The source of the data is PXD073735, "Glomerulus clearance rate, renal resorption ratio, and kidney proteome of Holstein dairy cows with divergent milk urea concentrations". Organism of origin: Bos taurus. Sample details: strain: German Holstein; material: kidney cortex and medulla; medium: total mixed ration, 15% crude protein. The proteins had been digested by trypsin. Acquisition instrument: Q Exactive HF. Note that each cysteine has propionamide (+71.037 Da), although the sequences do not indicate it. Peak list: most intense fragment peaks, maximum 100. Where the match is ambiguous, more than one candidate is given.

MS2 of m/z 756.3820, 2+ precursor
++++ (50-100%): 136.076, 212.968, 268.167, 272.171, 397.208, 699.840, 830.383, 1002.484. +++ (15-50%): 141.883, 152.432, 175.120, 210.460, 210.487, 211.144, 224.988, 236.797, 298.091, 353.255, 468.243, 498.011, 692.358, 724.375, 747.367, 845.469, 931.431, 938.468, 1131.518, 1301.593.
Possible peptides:
  LPGLEATGPQM[Oxidation]EPR (99%)
Modifications: oxidation on M11; Theoretical neutral mass: 1510.7450 Da; Explained intensity: 58%; Cleavages seen: 9 of 13; Observed mass: 1510.749 Da; Residues the ladder does not order: G8-E12
Explained peaks: 175.120 (y1) | 272.171 (y2) | 830.383 (y7) | 931.431 (y8) | 1002.484 (y9) | 1131.518 (y10) | 1301.593 (y12) | 699.840 (y13++) | 211.144 (b2) | 268.167 (b3) | 938.468 (y9-CH4SO) | 747.367 (prec-H2O++) | 397.208 (internal PGLE) | 468.243 (internal PGLEA)